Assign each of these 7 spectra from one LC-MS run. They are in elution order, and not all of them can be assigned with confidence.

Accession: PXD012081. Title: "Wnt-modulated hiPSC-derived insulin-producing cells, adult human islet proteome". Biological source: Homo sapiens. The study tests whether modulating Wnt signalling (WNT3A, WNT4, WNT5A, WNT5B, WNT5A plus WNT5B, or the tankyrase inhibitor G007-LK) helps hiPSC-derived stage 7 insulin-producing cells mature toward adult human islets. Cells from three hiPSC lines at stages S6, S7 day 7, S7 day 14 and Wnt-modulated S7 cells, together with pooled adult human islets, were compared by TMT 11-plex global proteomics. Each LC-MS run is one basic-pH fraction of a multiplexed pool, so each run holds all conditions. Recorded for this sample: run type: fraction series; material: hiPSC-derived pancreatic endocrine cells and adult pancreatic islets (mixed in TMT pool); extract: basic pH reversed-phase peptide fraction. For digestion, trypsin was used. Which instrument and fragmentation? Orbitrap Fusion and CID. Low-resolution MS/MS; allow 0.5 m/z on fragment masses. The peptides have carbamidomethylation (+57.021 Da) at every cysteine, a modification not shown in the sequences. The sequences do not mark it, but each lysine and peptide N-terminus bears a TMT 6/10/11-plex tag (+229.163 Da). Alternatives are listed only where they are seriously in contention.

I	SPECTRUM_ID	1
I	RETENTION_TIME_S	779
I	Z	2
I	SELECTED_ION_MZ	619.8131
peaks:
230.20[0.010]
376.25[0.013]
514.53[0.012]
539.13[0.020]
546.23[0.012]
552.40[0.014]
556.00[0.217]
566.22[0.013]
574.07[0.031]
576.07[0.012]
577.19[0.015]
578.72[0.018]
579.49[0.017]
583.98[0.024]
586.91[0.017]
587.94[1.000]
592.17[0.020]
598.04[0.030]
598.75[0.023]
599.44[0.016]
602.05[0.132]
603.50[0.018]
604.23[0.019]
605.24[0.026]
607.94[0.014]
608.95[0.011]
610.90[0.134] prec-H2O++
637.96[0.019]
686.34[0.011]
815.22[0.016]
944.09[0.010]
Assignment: LM[Oxidation]NQM[Oxidation]NAR - possible, 60%
Observed mass: 1237.612 Da

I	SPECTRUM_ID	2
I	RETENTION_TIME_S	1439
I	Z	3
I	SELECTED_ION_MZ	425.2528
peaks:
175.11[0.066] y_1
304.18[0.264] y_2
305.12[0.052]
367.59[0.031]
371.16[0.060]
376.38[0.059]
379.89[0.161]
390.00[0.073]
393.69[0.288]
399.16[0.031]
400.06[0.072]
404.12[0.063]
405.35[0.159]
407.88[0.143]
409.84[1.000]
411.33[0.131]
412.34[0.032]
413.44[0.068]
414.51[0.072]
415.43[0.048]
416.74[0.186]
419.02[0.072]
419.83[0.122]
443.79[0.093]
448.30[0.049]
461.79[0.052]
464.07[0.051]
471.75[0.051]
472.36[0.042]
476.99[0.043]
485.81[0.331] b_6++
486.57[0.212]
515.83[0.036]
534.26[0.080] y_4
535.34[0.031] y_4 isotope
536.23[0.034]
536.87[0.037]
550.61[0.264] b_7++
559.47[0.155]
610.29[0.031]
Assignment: RQLITEER - probable, 90%
Explained intensity: 21%; Bonds covered: 3 of 7; Observed mass: 1272.737 Da

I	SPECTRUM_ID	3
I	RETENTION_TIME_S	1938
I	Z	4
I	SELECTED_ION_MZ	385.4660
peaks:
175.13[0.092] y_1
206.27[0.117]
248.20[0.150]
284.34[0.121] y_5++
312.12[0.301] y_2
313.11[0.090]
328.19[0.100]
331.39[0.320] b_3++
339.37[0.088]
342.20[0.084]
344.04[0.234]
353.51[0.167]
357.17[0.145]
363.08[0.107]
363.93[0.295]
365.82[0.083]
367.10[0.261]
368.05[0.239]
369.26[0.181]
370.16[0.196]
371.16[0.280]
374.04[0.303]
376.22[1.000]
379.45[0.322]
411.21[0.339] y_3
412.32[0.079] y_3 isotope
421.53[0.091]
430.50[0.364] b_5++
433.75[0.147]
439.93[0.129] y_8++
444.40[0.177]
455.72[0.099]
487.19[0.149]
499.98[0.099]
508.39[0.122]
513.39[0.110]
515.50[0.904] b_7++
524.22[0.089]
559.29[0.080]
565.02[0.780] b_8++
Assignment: CRDPTLGVVHR - confident, 99%
Explained intensity: 38%; Bonds covered: 7 of 10; Observed mass: 1537.835 Da

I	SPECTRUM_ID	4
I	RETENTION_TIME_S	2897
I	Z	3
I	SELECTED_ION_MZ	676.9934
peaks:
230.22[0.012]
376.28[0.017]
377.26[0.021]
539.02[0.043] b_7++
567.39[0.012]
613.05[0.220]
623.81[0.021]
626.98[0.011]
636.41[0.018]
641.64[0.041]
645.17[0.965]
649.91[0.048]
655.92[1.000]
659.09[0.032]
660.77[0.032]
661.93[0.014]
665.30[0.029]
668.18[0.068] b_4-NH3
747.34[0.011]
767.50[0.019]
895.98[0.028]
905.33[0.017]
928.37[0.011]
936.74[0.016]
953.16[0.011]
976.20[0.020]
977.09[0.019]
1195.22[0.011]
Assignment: SDRPVYEGPSM[Oxidation]FGGER - probable, 90%
Explained intensity: 4%; Bonds covered: 1 of 15; Observed mass: 2027.958 Da

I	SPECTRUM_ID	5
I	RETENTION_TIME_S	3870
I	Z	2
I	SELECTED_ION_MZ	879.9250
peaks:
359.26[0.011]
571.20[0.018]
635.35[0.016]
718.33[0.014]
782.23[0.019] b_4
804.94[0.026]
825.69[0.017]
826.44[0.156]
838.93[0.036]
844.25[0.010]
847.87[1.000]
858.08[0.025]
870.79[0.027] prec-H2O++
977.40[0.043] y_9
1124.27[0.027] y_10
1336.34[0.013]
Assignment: EM[Oxidation]EFPSSLTSTER - probable, 90%
Explained intensity: 8%; Bonds covered: 2 of 12; Observed mass: 1757.835 Da

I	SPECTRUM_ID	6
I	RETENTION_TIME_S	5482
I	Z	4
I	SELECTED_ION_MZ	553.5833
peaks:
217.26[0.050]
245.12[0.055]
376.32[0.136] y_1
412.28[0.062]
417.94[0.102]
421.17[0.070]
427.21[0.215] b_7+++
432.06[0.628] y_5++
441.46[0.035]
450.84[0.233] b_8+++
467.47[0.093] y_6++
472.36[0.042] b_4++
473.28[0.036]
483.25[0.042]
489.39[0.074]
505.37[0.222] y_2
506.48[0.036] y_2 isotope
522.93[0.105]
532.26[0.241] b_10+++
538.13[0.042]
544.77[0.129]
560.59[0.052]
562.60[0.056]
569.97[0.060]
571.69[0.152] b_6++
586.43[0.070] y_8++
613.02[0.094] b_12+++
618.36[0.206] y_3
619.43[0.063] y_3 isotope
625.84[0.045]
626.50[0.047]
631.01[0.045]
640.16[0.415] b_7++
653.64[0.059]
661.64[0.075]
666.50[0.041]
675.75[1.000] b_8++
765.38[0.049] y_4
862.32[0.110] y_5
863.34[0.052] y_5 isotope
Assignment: KNIEPTHAPFIEK - confident, 99%
Explained intensity: 76%; Bonds covered: 9 of 12; Observed mass: 2210.304 Da

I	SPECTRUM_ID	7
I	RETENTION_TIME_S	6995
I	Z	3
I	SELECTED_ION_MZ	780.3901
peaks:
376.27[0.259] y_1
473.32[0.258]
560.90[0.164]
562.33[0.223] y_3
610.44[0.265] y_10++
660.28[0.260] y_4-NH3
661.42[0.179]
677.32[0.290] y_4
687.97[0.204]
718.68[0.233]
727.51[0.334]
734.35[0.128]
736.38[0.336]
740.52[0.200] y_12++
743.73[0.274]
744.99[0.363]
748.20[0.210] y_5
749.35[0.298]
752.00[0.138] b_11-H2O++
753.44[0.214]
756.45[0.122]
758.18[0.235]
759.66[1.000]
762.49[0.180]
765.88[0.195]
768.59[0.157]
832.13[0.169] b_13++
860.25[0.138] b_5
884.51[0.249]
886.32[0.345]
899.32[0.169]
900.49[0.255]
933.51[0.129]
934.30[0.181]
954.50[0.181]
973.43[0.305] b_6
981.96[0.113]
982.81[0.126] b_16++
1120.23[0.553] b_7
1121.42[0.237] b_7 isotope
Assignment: LCDLEIM[Oxidation]PSSEAADGEK - probable, 90%
Explained intensity: 34%; Bonds covered: 7 of 16; Observed mass: 2338.148 Da